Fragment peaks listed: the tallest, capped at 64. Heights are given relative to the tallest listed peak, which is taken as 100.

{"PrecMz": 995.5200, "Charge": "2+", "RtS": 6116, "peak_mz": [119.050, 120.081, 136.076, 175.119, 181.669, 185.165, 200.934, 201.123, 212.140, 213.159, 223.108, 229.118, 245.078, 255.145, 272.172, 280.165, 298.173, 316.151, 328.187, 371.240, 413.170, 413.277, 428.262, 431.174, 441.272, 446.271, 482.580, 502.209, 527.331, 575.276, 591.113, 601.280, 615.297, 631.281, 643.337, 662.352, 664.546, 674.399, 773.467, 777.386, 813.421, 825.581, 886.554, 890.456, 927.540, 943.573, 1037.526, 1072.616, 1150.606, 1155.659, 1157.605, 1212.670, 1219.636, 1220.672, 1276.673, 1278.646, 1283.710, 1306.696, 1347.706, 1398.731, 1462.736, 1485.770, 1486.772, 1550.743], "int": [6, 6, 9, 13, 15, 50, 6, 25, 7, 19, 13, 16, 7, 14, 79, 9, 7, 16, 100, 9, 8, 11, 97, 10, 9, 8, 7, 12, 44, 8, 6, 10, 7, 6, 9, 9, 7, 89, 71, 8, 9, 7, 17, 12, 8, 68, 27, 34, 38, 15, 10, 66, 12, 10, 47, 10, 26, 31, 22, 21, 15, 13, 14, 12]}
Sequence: LVDLSDAGM(+15.99)EGIVFVGVPR
Conf.: 99%
Modifications: oxidation on M9 | Protein match: Conserved protein (Rv2172c, O53506) | Residues: 101-119 | Species: Mycobacterium tuberculosis | Order not fixed by the main ion series: L1-V2, G8-M9
Peak annotations: imm(F) at 120.081 | y1 at 175.119 | a2 at 185.165 | int(LS) at 201.123 | b2 at 213.159 | int(DL) at 229.118 | y2-NH3 at 255.145 | y2 at 272.172 | int(DLS) at 316.151 | b3 at 328.187 | y3 at 371.240 | a4 at 413.277 | y4 at 428.262 | int(DLSD) at 431.174 | b4 at 441.272 | y5 at 527.331 | b6 at 643.337 | y6 at 674.399 | y7 at 773.467 | y8 at 886.554 | y9 at 943.573 | y10 at 1072.616 | y11-CH4SO at 1155.659 | y12-CH4SO at 1212.670 | y12 at 1276.673 | y13-CH4SO at 1283.710 | y13 at 1347.706 | y14-CH4SO at 1398.731 | y14 at 1462.736 | y15-CH4SO at 1485.770 | y15-CH4SO isotope at 1486.772
Likely interfering peptide: EDLEAQGVIFLDTDTGLR (2+), giving b2 at 245.078 | y4 at 446.271 | y8 at 890.456 | y9 at 1037.526 | y10 at 1150.606 | y12 at 1306.696

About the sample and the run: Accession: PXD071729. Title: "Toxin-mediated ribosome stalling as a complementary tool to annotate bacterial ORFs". The sample derives from Mycobacterium tuberculosis H37Rv. Proteins were subjected to digestion with trypsin. The instrument was Orbitrap Eclipse.